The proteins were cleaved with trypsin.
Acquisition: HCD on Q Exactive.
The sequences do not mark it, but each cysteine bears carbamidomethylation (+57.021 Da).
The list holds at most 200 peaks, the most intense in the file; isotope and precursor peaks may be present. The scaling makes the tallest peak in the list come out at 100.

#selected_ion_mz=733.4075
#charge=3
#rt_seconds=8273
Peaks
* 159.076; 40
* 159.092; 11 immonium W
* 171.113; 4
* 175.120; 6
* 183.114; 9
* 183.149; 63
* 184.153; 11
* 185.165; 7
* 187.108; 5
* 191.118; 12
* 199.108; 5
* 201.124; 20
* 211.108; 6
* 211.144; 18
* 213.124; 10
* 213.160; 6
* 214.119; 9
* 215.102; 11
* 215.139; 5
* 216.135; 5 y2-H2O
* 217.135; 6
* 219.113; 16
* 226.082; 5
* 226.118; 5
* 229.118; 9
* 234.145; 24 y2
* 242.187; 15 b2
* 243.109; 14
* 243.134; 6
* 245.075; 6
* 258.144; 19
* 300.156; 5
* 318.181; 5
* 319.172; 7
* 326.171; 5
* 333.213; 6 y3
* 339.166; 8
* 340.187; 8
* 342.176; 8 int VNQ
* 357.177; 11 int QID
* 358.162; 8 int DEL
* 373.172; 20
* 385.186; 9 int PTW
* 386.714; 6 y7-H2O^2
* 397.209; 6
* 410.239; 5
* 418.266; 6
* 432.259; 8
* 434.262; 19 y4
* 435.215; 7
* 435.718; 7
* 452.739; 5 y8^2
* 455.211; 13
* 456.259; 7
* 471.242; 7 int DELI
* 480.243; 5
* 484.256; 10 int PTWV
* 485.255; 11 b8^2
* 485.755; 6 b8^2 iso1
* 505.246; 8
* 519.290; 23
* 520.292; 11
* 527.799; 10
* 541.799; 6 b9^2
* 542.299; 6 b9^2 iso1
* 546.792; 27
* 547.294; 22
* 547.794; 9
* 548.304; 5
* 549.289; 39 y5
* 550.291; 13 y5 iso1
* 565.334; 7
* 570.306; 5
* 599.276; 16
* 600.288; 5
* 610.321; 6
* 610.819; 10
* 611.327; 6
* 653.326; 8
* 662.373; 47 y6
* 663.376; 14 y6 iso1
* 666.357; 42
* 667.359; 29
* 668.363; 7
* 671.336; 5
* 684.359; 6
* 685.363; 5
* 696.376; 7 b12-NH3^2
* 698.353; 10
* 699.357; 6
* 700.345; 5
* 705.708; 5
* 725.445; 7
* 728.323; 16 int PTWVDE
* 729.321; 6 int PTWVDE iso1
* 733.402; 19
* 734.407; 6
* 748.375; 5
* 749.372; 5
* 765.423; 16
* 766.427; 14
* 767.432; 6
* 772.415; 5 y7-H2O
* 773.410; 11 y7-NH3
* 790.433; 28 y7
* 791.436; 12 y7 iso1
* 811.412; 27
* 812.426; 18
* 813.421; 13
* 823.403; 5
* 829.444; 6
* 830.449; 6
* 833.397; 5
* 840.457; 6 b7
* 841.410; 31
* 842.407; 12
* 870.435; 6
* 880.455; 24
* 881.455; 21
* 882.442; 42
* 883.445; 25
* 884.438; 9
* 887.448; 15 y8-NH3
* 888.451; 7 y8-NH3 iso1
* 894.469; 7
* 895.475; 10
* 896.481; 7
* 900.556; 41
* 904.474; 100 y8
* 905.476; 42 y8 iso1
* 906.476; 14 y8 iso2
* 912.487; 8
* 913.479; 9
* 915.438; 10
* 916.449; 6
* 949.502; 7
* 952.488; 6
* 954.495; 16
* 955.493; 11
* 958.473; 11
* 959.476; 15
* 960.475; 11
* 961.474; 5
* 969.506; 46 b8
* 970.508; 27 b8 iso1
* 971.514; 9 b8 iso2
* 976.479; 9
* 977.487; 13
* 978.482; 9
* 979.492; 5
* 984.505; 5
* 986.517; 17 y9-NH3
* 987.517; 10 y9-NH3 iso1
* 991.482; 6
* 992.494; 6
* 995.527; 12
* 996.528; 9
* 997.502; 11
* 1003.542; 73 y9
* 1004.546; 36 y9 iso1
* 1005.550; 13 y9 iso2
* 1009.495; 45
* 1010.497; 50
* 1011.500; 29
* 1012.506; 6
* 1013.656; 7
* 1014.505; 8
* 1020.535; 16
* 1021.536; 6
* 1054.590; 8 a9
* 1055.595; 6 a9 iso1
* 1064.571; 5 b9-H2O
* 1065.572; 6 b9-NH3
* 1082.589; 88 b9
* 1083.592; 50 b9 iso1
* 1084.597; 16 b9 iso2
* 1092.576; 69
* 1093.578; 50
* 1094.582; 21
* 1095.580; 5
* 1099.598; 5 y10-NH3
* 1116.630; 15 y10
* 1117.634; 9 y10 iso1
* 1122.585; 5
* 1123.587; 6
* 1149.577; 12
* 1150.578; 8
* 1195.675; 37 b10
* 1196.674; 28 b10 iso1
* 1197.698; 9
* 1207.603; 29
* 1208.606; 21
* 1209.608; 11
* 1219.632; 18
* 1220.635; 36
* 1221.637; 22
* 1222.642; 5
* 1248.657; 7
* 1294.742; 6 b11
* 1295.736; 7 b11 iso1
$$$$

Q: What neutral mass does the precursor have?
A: 2197.201 Da, obtained as 3 × (m/z − 1.00728).

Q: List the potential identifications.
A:
  IKPTWVDELIVNQIDTVSK - very strong, 99%

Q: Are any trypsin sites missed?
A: It has none.

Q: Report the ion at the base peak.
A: That peak, m/z 904.474, is y8: the last 8 residues (NQIDTVSK), charge 1+.